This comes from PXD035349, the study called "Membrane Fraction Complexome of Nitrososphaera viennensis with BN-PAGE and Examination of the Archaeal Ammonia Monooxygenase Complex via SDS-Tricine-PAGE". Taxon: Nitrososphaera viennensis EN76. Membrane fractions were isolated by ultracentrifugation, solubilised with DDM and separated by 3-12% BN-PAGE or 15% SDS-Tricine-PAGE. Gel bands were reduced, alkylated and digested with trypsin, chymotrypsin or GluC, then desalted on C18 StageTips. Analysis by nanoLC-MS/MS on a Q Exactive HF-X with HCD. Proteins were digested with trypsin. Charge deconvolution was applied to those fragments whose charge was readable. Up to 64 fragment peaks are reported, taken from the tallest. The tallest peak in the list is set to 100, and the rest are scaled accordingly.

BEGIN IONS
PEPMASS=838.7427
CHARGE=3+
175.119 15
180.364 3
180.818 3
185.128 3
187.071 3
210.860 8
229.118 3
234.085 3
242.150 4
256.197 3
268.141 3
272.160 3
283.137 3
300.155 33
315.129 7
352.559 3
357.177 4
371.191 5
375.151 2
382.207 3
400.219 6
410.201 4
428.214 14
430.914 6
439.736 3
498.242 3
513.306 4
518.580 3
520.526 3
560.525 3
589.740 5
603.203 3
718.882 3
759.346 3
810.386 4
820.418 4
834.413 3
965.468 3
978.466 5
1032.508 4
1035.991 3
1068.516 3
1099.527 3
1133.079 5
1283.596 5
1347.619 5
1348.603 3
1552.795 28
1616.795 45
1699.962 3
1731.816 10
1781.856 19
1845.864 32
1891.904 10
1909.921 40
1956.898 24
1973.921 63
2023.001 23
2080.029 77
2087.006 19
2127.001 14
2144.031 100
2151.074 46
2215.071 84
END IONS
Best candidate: ADIAGIQNDLRPAGFTM[+15.9949]QTHADR (99%)
Elemental formula: C105H168N34O36S | Calculated monoisotopic mass: 2513.2081 Da | Explained intensity: 86% | Backbone bonds with an ion: 11 of 22 | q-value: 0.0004 | Source protein: 4Fe-4S ferredoxin iron-sulfur binding domain protein (NVIE_000360, A0A060HBR3) | Order not fixed by the main ion series: A1-D2, L10-R11, P12-T19, H20-D22
Ion assignments: 2144.03 y19; 2215.07 y20; 2080.03 y19-CH4SO; 1973.92 y17; 2151.07 y20-CH4SO; 1616.80 y14; 1909.92 y17-CH4SO; 300.16 b3; 1845.86 y16; 1552.80 y14-CH4SO; 1956.90 y17-NH3; 2023.00 y18-CH4SO; 1781.86 y16-CH4SO; 2087.01 y18; 175.12 y1; 428.21 b5; 2127.00 y19-NH3; 1731.82 y15; 400.22 a5; 978.47 y17-H2O^2; 371.19 b4; 1347.62 y12; 242.15 IQ internal; 810.39 y7-CH4SO; 357.18 DIAG internal; 410.20 b5-H2O; 229.12 DI internal; 1099.53 y20-NH3^2; 498.24 y4; 185.13 IA internal; 187.07 b2; 1068.52 b20-H2O^2; 272.16 a3